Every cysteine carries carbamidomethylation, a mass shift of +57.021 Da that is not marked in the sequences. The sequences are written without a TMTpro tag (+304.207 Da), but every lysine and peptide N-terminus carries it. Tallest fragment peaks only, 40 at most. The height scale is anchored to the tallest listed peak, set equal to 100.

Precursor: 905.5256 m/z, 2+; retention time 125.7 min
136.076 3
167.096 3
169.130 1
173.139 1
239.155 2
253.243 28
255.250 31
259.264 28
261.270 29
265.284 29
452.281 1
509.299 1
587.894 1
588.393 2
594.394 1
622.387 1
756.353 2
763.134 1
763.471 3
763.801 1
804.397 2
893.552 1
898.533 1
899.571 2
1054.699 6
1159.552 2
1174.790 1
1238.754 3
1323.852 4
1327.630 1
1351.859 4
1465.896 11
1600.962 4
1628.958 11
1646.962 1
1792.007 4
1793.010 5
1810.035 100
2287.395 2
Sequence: FGIKPSINYY
Conf.: probable, 90%
Competing matches: nothing close
Molecular formula: C75[13C]14H134N14[15N]4O21; Monoisotopic mass: 1809.0322 Da; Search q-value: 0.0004; Observed mass: 1809.037 Da; Order not shown by the fragments: P5-S6
Explained peaks:
- y6, 756.353
- b1, 452.281
- b2, 509.299
- b3, 622.387
- b4, 1054.699
- b6, 1238.754
- b7, 1351.859
- b8, 1465.896
- b9, 1628.958
- a3, 594.394
- a7, 1323.852
- a9, 1600.962
- prec, 1810.035
- immonium Y, 136.076

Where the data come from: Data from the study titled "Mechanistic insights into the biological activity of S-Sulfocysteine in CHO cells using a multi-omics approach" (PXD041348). Taxonomy: Cricetulus griseus. Proteolysis: trypsin. Acquisition instrument: timsTOF Pro.